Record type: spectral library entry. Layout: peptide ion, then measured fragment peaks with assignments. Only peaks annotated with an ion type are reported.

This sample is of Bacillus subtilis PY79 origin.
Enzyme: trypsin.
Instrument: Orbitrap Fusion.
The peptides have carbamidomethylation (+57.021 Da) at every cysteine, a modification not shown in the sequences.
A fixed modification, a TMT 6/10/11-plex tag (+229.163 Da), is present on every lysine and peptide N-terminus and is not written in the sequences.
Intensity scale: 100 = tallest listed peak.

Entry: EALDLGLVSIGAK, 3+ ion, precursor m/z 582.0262
143.118 1 LG-28 internal
171.113 1 LG internal
173.129 6 SI-28 internal
187.108 2 VS internal
201.124 2 SI internal
230.171 11 tag ion
359.214 3 b1
376.277 17 y1
430.251 5 b2
447.314 14 y2
486.325 1 y3-18
504.336 64 y3
515.340 1 a3
543.336 6 b3
617.420 11 y4
658.363 43 b4
686.441 1 y5-18
704.452 23 y5
743.452 1 a5
771.447 17 b5
803.521 3 y6
810.458 1 b6-18
828.468 100 b6
913.557 8 a7
941.552 30 b7
1040.621 2 b8
1109.642 10 b9-18
1127.651 2 b9
Certainty: 0.99

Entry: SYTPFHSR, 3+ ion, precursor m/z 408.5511
110.071 50 H immonium
112.087 3 R-17 immonium
120.081 4 F immonium
136.076 24 Y immonium
158.092 7 y1-17
175.119 36 y1
225.098 11 HS internal
230.170 20 tag ion
244.141 3 y2-18
245.125 6 y2-17
257.140 5 FH-28 internal
262.151 27 y2
285.135 24 FH internal
289.208 43 a1
372.167 3 FHS internal
381.200 8 y3-18
382.185 23 y3-17
399.211 62 y3
452.272 100 a2
480.267 77 b2
529.253 7 y4-17
546.280 54 y4
553.320 19 a3
563.304 15 b3-18
581.315 29 b3
625.322 4 y5-18
626.308 7 y5-17
643.333 57 y5
Certainty: 0.99